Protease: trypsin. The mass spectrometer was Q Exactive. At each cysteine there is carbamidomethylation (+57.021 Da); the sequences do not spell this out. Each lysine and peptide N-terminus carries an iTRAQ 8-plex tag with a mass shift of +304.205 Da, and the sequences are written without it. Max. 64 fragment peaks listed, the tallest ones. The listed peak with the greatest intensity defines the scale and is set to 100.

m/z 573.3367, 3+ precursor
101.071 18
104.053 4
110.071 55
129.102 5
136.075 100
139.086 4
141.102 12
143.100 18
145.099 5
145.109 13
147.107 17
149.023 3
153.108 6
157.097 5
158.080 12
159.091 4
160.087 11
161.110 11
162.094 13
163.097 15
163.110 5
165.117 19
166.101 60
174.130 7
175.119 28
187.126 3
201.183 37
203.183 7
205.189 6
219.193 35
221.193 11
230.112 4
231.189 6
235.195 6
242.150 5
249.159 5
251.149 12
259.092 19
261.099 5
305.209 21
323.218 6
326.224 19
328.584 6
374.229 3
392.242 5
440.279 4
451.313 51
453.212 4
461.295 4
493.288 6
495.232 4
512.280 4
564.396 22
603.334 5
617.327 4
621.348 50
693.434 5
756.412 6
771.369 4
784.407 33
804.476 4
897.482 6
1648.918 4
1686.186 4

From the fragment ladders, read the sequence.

Precursor m/z 573.3367, charge 3+, neutral mass 1716.988 Da.

We read the y series from the C-terminus, starting from water plus a proton (19.018):
y1 451.313: +432.295 = K(+304.21)
y2 564.396: +113.083 = L/I
y3 693.434: +129.038 = E
Final y -> MH+: 1024.56 = residues not identified by this step

Reading the b ions from the N-terminus, with a proton (1.007) as the start:
b1 392.242: +391.235 = S with the terminal +304.21
b2 493.288: +101.046 = T
b3 621.348: +128.060 = Q
b4 784.407: +163.059 = Y
b5 897.482: +113.075 = L/I

Across the two ladders, b 897.482 to the complement of y 693.434: 128.09 = Q

The matching peptide is STQYLQELK; 1716.987 Da is its calculated mass. The mass differences alone cannot distinguish L from I.

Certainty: 0.99
Fragment matches: y1 = 451.313 | y2 = 564.396 | y3 = 693.434 | b1 = 392.242 | b2 = 493.288 | b3 = 621.348 | b4 = 784.407 | b5 = 897.482 | y4-NH3 = 804.476 | b3-H2O = 603.334 | a4 = 756.412 | Q immonium = 101.071 | Y immonium = 136.075 | tag ion = 305.209